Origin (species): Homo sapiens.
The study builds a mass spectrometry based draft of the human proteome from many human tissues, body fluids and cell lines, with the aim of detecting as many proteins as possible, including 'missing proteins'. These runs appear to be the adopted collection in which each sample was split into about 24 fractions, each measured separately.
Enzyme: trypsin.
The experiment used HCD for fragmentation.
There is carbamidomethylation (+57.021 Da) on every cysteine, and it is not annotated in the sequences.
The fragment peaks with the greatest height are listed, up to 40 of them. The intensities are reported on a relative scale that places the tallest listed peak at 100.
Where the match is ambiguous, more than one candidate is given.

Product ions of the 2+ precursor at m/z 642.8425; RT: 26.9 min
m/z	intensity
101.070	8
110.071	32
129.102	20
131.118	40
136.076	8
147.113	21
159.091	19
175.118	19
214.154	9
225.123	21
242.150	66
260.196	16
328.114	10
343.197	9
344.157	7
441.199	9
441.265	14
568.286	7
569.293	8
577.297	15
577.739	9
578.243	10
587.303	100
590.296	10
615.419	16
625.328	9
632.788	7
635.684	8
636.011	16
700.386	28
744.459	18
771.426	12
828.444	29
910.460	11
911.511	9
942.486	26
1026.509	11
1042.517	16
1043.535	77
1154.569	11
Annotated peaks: y_5 587.303, y_10 1043.535, b_2 242.150, y_8 828.444, y_6 700.386, y_9 942.486, y_1 147.113, b_2-NH3 225.123, y_1-H2O 129.102, y_2 260.196, y_11-H2O^2 577.297, y_7 771.426, y_10-NH3 1026.509, b_9 910.460, y_11-NH3 1154.569, internal-PDD 328.114, internal-LPDD 441.199, a_2 214.154, b_3 343.197, y_5-H2O 569.293, Imm-Q 101.070, internal-QTN 344.157
Putative IDs:
* LQTNGALPDDLK (near certain)
Molecular formula: C55H93N15O20; Calculated mass: 1283.6721 Da; Share of listed intensity explained: 66%; Backbone bonds with an ion: 9 of 11; Taxon: Homo sapiens; Observed mass: 1283.670 Da